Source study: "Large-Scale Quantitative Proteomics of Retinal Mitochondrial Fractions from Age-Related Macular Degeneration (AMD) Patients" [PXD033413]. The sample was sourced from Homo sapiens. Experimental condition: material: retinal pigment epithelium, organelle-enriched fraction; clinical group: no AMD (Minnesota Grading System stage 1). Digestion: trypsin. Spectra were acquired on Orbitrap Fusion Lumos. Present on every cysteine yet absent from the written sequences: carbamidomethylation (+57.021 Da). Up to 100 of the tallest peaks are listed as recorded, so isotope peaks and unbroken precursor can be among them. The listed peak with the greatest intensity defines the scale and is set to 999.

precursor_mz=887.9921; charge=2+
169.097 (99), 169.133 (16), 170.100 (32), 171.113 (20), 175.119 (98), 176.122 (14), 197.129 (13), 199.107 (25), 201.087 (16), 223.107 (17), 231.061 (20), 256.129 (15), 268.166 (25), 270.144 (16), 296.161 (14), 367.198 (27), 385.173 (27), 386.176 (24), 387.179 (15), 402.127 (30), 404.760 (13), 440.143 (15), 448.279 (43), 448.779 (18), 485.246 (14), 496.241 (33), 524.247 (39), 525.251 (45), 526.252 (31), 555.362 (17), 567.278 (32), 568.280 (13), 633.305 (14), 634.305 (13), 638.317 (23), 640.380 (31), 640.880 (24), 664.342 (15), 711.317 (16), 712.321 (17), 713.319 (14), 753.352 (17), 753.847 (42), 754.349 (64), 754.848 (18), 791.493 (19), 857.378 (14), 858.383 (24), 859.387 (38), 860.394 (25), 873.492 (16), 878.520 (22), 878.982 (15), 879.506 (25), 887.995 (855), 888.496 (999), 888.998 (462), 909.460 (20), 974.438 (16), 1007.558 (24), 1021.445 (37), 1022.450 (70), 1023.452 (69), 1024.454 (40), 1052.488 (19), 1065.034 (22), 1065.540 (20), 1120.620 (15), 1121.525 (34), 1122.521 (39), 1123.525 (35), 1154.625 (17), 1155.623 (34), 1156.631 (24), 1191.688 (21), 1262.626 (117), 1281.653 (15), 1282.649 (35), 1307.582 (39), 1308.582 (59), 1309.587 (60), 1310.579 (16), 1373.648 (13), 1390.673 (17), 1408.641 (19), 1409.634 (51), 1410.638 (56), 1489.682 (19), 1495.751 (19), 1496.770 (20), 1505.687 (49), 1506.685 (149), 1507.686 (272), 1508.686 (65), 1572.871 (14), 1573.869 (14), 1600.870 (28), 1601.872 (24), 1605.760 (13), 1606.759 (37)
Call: (-18.01)-EALAEAALESPRPALVR
ID confidence: likely
Fragment annotation: 175.12 [y1], 176.12 [y1 13C], 268.17 [a3], 296.16 [b3], 367.20 [b4], 448.28 [y8^2], 448.78 [y8^2 13C], 496.24 [b5], 555.36 [y5], 567.28 [b6], 568.28 [b6 13C], 638.32 [b7], 640.38 [y12^2], 640.88 [y12^2 13C], 791.49 [y7-NH3], 878.52 [y8-NH3], 888.00 [p^2], 888.50 [p^2 13C], 889.00 [p^2 13C2], 1007.56 [y9-NH3], 1191.69 [y11-NH3], 1572.87 [a16], 1573.87 [a16 13C], 1600.87 [b16], 1601.87 [b16 13C]